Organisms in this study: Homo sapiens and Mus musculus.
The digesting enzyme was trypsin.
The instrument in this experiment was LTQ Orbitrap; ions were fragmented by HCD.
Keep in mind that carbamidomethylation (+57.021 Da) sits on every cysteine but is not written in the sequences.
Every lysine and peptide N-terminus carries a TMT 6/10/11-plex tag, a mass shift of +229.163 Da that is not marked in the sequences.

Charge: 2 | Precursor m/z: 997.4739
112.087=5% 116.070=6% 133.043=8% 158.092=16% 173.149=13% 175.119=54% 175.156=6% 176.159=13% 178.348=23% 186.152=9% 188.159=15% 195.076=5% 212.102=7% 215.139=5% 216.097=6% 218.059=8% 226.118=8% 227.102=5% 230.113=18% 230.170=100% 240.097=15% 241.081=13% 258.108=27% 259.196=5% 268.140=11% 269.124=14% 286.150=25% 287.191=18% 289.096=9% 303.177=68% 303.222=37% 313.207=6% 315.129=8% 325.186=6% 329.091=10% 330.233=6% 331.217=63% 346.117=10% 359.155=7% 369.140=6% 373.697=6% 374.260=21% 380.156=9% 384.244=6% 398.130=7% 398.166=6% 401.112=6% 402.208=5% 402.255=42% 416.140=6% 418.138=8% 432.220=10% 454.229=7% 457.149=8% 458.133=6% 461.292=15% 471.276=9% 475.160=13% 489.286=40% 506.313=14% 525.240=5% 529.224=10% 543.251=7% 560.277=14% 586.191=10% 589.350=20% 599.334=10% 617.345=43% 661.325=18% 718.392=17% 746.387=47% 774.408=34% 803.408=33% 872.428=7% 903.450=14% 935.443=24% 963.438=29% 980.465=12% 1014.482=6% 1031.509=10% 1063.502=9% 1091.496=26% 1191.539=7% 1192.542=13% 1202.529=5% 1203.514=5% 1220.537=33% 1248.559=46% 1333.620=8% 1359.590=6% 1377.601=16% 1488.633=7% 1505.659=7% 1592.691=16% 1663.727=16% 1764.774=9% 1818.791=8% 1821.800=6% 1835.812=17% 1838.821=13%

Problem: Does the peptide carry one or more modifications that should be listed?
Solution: No, there is none to report.

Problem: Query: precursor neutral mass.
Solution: Result 1992.933 Da; calc: (m/z − 1.00728) × 2.

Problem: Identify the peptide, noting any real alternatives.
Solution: TASQEGCQELTQEQR
Conf.: 99%
Next best: none

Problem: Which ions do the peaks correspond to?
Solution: y1 175.119; y2 303.177; y3 432.220; y4 560.277; y5 661.325; y6 774.408; y7 903.450; y8 1031.509; y9 1191.539; y10 1248.559; y11 1377.601; y12 1505.659; y13 1592.691; y14 1663.727; b1 331.217; b2 402.255; b3 489.286; b4 617.345; b5 746.387; b6 803.408; b7 963.438; b8 1091.496; b9 1220.537; b10 1333.620; y1-NH3 158.092; y2-NH3 286.150; y4-NH3 543.251; y8-NH3 1014.482; y11-H2O 1359.590; y12-NH3 1488.633; b2-H2O 384.244; b3-H2O 471.276; b4-H2O 599.334; b9-H2O 1202.529; b9-NH3 1203.514; a1 303.222; a2 374.260; a3 461.292; a4 589.350; a5 718.392; a7 935.443; a8 1063.502; a9 1192.542; int. TQ-H2O 212.102; int. LT 215.139; int. SQ 216.097; int. GC 218.059; int. TQ 230.113; int. QE-H2O 240.097; int. QE 258.108; int. CQ 289.096; int. QEG 315.129; int. GCQ 346.117; int. TQE 359.155; int. CQE 418.138; int. QEGC 475.160; immonium R-NH3 112.087; immonium C(cam) 133.043; intact tag 230.170

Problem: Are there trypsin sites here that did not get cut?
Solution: Missed cleavages: none.

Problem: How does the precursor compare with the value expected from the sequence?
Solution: Calculated m/z: 997.4760; error: -2.1 ppm.

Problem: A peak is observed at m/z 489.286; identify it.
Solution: That peak, m/z 489.286, is b3: the first 3 residues (TAS), charge 1+.

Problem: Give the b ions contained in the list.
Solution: b1, b2, b3, b4, b5, b6, b7, b8, b9 and b10.